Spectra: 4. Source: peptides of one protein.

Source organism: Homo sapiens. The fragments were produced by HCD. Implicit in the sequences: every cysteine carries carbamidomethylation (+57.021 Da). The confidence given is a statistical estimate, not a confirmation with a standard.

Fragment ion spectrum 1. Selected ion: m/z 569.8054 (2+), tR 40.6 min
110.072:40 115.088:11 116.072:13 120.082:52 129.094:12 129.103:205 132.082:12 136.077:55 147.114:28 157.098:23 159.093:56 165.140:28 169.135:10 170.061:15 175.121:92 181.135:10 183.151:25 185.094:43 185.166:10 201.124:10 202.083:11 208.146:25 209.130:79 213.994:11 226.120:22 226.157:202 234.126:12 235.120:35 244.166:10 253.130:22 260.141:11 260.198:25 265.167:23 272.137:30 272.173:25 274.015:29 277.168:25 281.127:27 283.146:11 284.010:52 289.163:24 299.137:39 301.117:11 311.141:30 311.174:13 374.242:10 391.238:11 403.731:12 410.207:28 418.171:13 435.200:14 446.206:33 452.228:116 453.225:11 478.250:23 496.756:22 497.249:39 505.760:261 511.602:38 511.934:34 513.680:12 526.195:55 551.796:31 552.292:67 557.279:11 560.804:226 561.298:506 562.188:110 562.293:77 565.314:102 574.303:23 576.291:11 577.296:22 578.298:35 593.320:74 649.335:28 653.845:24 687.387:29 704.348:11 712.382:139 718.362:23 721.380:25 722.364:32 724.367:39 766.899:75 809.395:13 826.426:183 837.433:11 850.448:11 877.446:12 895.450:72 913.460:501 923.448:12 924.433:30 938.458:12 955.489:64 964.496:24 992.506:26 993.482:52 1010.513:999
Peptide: KPSNFLYNR, probability 0.99
Ions assigned: immonium F (120.082) | immonium Y (136.077) | int PS-CO (157.098) | y1 (175.121) | int PS (185.094) | int SN (202.083) | b2-H2O (208.146) | b2-NH3 (209.130) | b2 (226.157) | y2-NH3 (272.137) | int PSN-H2O (281.127) | y2 (289.163) | int PSN (299.137) | b4-NH3 (410.207) | y3-NH3 (435.200) | int PSNF (446.206) | y3 (452.228) | y8-H2O^2 (496.756) | y8-NH3^2 (497.249) | y8^2 (505.760) | b5-NH3 (557.279) | parent-H2O^2 (560.804) | parent-NH3^2 (561.298) | y4 (565.314) | b5 (574.303) | b6 (687.387) | y5 (712.382) | y6-NH3 (809.395) | y6 (826.426) | b7 (850.448) | y7-H2O (895.450) | y7 (913.460) | b8 (964.496) | y8-H2O (992.506) | y8-NH3 (993.482) | y8 (1010.513)

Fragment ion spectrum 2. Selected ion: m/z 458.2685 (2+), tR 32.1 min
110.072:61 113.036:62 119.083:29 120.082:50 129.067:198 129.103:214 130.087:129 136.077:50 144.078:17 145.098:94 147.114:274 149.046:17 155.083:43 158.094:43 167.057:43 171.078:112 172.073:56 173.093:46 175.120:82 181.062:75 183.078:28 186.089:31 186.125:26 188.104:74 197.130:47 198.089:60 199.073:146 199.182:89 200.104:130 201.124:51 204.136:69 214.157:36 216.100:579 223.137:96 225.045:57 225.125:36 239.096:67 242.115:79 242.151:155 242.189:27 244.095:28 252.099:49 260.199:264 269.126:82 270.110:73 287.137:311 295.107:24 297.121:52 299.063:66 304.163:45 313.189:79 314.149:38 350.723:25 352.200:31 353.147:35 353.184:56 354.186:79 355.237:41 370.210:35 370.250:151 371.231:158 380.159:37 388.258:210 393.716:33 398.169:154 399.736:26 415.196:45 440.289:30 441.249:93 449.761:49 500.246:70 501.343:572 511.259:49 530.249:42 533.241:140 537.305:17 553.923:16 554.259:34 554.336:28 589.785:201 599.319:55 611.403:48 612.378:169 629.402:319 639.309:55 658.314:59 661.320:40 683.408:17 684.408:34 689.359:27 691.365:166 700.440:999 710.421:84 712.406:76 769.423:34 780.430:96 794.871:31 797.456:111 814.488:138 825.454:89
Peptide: TNAQIQIK, probability 0.99
Ions assigned: y1-H2O (129.103) | y1-NH3 (130.087) | y1 (147.114) | int NA-CO (158.094) | int NA (186.089) | a2 (188.104) | b2-H2O (198.089) | b2-NH3 (199.073) | int AQ (200.104) | int QI-CO (214.157) | b2 (216.100) | int QI (242.151) | y2-H2O (242.189) | y2 (260.199) | b3-H2O (269.126) | b3-NH3 (270.110) | b3 (287.137) | int AQI (313.189) | int NAQ (314.149) | y6^2 (350.723) | int IQI (355.237) | int QIQ (370.210) | y3-H2O (370.250) | y3-NH3 (371.231) | y3 (388.258) | b4-NH3 (398.169) | b4 (415.196) | int AQIQ (441.249) | parent-NH3^2 (449.761) | y4 (501.343) | b5-NH3 (511.259) | y5-NH3 (612.378) | y5 (629.402) | b6-NH3 (639.309) | y6-NH3 (683.408) | y6 (700.440) | b7 (769.423) | y7-NH3 (797.456) | y7 (814.488)

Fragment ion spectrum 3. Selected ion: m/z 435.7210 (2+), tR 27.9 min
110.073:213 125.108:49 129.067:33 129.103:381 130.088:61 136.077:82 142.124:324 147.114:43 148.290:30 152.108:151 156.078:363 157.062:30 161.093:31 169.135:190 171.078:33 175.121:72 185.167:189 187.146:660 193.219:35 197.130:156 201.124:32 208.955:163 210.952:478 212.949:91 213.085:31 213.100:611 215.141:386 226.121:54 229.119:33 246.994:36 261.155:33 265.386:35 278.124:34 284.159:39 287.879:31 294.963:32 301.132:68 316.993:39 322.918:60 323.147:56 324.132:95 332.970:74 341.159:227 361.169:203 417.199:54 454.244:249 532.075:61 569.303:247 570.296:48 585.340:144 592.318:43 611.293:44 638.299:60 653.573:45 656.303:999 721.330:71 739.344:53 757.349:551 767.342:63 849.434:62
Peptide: LTSDIQGH, probability 0.99
Ions assigned: immonium H (110.073) | y1 (156.078) | a2 (187.146) | b2-H2O (197.130) | int DI-CO (201.124) | y2 (213.100) | b2 (215.141) | int DI (229.119) | b3-H2O (284.159) | y3-H2O (323.147) | y3-NH3 (324.132) | y3 (341.159) | b4 (417.199) | y4 (454.244) | y6-H2O (638.299) | y6 (656.303) | y7-H2O (739.344) | y7 (757.349)

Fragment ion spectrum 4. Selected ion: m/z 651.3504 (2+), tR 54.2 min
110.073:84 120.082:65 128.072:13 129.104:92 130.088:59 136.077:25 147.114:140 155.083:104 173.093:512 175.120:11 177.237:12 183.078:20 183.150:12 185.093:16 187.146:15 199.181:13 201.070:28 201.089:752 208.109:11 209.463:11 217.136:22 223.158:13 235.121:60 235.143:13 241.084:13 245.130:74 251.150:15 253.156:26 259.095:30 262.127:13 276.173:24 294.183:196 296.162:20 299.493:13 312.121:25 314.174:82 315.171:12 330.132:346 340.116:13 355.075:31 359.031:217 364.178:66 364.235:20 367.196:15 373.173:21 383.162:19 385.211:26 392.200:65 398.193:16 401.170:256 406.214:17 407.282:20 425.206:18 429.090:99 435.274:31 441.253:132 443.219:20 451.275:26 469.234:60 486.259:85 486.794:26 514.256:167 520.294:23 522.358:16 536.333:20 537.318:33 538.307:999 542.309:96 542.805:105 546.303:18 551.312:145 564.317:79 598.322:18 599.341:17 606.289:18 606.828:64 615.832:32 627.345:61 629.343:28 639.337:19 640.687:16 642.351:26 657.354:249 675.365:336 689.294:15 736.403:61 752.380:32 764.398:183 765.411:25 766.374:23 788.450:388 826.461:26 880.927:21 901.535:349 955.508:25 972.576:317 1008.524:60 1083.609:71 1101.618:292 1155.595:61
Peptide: AEEALLHPFFK, probability 0.99
Ions assigned: immonium H (110.073) | immonium F (120.082) | y1-H2O (129.104) | y1-NH3 (130.088) | y1 (147.114) | a2 (173.093) | b2-H2O (183.078) | b2 (201.089) | int PF-CO (217.136) | int LH-CO (223.158) | int HP (235.121) | int EE-H2O (241.084) | int PF (245.130) | int LH (251.150) | int EE (259.095) | y2-H2O (276.173) | y2 (294.183) | int EAL-H2O (296.162) | b3-H2O (312.121) | int EAL (314.174) | b3 (330.132) | int LLH (364.235) | a4 (373.173) | b4-H2O (383.162) | int PFF (392.200) | b4 (401.170) | int ALLH (435.274) | y3 (441.253) | int EEAL (443.219) | y7^2 (451.275) | a5 (486.259) | y8^2 (486.794) | b5 (514.256) | y4-H2O (520.294) | y4 (538.307) | y9-H2O^2 (542.309) | y9^2 (551.312) | a6 (599.341) | y10-H2O^2 (606.828) | y10^2 (615.832) | b6 (627.345) | parent-H2O^2 (642.351) | y5 (675.365) | a7 (736.403) | b7 (764.398) | y6 (788.450) | y7 (901.535) | y8 (972.576) | b9 (1008.524) | y9-H2O (1083.609) | y9 (1101.618) | b10 (1155.595)

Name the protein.
Cell division cycle 7-related protein kinase (CDC7, O00311).

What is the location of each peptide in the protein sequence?
KPSNFLYNR (179-187), TNAQIQIK (261-268), LTSDIQGH (475-482), AEEALLHPFFK (560-570).

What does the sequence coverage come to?
36 of 574 residues, which is 6%.